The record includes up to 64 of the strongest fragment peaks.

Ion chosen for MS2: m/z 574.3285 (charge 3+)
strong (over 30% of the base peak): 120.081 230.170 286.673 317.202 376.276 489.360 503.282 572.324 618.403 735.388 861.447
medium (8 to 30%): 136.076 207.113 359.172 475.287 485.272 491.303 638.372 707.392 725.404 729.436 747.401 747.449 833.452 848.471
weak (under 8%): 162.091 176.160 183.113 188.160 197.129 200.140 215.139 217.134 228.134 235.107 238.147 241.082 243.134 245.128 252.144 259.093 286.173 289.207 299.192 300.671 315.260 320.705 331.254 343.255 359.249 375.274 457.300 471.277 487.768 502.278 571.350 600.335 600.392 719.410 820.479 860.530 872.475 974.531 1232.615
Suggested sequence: (+229.16)-SWPFNLEEIK(+229.16)
P(correct): 99%
Modifications: a TMT 6/10/11-plex tag on the N-terminus and a TMT 6/10/11-plex tag on K10
Monoisotopic mass: 1719.9602 Da
Precursor mass error: +2.0 ppm
Bond coverage: 9 of 9
Protein: Ribonuclease T2 (RNASET2, O00584)
Organism: Homo sapiens
Precursor neutral mass: 1719.964 Da
Residues the ladder does not order: none
Peak identities: y1+ at 376.276, y2+ at 489.360, y3+ at 618.403, y4+ at 747.449, y5+ at 860.530, b1+ at 317.202, b2+ at 503.282, b3+ at 600.335, b4+ at 747.401, b5+ at 861.447, b6+ at 974.531, b8+ at 1232.615, y1-NH3+ at 359.249, y3-H2O+ at 600.392, y4-H2O+ at 729.436, b2-H2O+ at 485.272, a1+ at 289.207, a2+ at 475.287, a4+ at 719.410, a5+ at 833.452, internal NL-CO at 200.140, internal LE-CO at 215.139, internal PF-CO at 217.134, internal NL at 228.134, internal EE-H2O at 241.082, internal LE at 243.134, internal PF at 245.128, internal EE at 259.093, internal PFN at 359.172, imm F at 120.081, tag ion at 230.170
Probably co-isolated: (+229.16)-LNDYIFSFDK(+229.16), charge 3, m/z 573.98; its peaks: b2+ at 457.300, y2+ at 491.303, b3+ at 572.324, y3+ at 638.372, y4+ at 725.404, b4+ at 735.388, b5+ at 848.471, y5+ at 872.475

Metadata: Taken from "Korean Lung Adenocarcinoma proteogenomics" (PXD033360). The sample derives from Homo sapiens. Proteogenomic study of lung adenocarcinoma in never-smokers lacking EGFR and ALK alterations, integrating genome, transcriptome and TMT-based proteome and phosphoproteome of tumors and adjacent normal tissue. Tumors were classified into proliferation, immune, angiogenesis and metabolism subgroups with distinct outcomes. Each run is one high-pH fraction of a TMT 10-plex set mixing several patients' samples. Recorded for this sample: material: lung tissue; clinical group: never-smoker lung adenocarcinoma without EGFR or ALK alteration; extract: tryptic peptides, high-pH reversed-phase fraction, global proteome; fraction: 14. The proteins had been digested by trypsin. Spectra were acquired by HCD fragmentation; the instrument was Q Exactive.